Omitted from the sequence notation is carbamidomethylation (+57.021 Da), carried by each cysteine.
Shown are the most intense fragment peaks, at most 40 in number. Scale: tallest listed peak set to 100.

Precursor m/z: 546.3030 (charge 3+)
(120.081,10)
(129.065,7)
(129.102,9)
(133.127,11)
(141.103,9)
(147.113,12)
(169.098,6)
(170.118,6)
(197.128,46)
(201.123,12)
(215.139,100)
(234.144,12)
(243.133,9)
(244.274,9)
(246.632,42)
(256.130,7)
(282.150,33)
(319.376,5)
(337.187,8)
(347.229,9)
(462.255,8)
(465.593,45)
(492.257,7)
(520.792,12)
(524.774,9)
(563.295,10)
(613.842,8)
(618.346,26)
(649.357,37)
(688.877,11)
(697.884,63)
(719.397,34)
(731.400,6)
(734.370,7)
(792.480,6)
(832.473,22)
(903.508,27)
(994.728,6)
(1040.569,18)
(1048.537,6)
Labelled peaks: 129.102: y1-H2O, 141.103: int(PA-CO), 147.113: y1, 169.098: int(PA), 201.123: int(LS), 215.139: a2, 234.144: y2, 243.133: b2, 256.130: int(PAS), 347.229: y3, 462.255: y4, 465.593: y14+++, 492.257: int(PASVH), 520.792: y10++, 563.295: int(PASVHA), 613.842: y12++, 618.346: y6, 649.357: y13++, 688.877: y14-H2O++, 697.884: y14++, 719.397: y7, 832.473: y8, 903.508: y9, 1040.569: y10
Best match: ELPASVHALTGVDLSK
Match confidence: near certain
Modified residues: none
Calculated monoisotopic mass: 1635.8832 Da
Precursor error: +2.4 ppm
Share of listed intensity explained: 70%
Bonds covered: 12 of 15
Protein's organism: Homo sapiens
Residues whose order the peaks leave open: E1-L2, S5-V6, G11-V12

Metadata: The sample was sourced from Homo sapiens. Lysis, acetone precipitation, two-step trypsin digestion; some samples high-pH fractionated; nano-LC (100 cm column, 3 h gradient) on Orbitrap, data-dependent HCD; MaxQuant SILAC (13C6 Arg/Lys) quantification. Conditions of this sample: strain: HCA2-hTert; material: primary fibroblasts; genotype: wild type; treatment: heavy SILAC labeling (13C6 Arg, 13C6 Lys); time: 4 days of labeling; medium: SILAC MEM with 15% dialyzed FBS; setting: confluent quiescent culture; fraction: 8. Fragmented by HCD.